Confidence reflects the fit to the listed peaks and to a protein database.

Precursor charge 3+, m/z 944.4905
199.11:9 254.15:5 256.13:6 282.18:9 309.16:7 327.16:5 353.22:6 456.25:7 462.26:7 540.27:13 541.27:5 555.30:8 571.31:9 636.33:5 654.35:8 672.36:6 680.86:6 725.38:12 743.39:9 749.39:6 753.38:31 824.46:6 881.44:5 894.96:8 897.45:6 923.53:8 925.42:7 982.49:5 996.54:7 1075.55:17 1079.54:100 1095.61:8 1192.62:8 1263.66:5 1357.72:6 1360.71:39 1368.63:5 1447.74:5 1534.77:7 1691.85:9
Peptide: TAPTSTIAPGVVMASSPALPTQPAEEAAR[Label:13C(6)15N(4)] (99%)
Mods: a heavy SILAC label on R29
Molecular formula: C115[13C]6H201N29[15N]4O42S
Error: +3.1 ppm
Share of listed intensity explained: 74%
Backbone bonds with an ion: 13 of 28
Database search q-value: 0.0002
From protein: Cyclic AMP-responsive element-binding protein 1 (CREB1, P16220)
Organism: Homo sapiens
Neutral mass: 2830.450 Da
Stretches of unproven order: T1-I7, P9-V11, M13-A14, P20-T21, P23-E25, E26-R29
Identified fragments: {"199.11": "int(PT)", "254.15": "int(PGV)", "256.13": "int(SPA)", "282.18": "int(IAP)", "456.25": "y4", "540.27": "y10(2+)", "541.27": "b6-H2O", "555.30": "int(PGVVMA)", "571.31": "int(PTSTIA)", "654.35": "b7-H2O", "672.36": "b7", "680.86": "y13(2+)", "725.38": "b8-H2O", "743.39": "b8", "753.38": "y7", "881.44": "y8", "996.54": "b11", "1079.54": "y10", "1095.61": "b12", "1192.62": "y11", "1263.66": "y12", "1360.71": "y13", "1447.74": "y14", "1534.77": "y15"}

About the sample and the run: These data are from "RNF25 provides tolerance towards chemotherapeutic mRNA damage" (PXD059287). Derived from Homo sapiens. Digestion was done with trypsin. Note that the data were acquired on Q Exactive Plus with HCD fragmentation.